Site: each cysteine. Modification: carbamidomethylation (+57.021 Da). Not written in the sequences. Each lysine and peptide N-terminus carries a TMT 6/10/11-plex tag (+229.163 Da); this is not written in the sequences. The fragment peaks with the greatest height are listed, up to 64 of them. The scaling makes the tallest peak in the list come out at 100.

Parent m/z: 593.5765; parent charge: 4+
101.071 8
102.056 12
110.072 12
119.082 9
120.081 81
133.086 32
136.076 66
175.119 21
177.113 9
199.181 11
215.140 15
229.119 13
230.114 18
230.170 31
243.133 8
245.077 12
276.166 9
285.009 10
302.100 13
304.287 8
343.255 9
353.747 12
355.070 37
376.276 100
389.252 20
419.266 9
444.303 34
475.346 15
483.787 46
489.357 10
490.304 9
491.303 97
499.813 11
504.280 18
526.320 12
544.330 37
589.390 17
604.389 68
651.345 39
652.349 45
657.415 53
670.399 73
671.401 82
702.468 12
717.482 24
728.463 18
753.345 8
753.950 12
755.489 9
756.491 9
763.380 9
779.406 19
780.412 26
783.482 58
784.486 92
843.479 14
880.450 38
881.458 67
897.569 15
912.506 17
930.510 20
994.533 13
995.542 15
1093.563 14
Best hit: LGGSLADSYLDEGFLLDK
Match probability: 0.99
Formula: C102[13C]8H173N21[15N]2O34
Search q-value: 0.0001
From protein: T-complex protein 1 subunit beta (Cct2, Q5XIM9)
Measured neutral mass: 2370.277 Da
Explained peaks: [(376.276, "y1"), (491.303, "y2"), (604.389, "y3"), (343.255, "b1"), (544.330, "b4"), (657.415, "b5"), (843.479, "b7"), (930.510, "b8"), (526.320, "b4-H2O"), (912.506, "b8-H2O"), (302.100, "internal DEG"), (102.056, "Imm-E"), (120.081, "Imm-F"), (136.076, "Imm-Y"), (230.170, "tag ion")]
Further peaks fit a co-eluting peptide: TLPELITQFDLTR (3+), giving y1 175.119, y2 276.166, y3 389.252, b2 444.303, y4 504.280, y5 651.345, b4 670.399, y6 779.406, b5 783.482, y7 880.450

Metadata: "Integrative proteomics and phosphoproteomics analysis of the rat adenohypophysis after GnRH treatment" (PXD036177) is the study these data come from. The sample was sourced from Rattus norvegicus. Sample conditions: material: adenohypophysis; multiplexed conditions: negative control and GnRH (gonadorelin) treated. Digested with trypsin. Instrument: Q Exactive HF (fragmentation by HCD).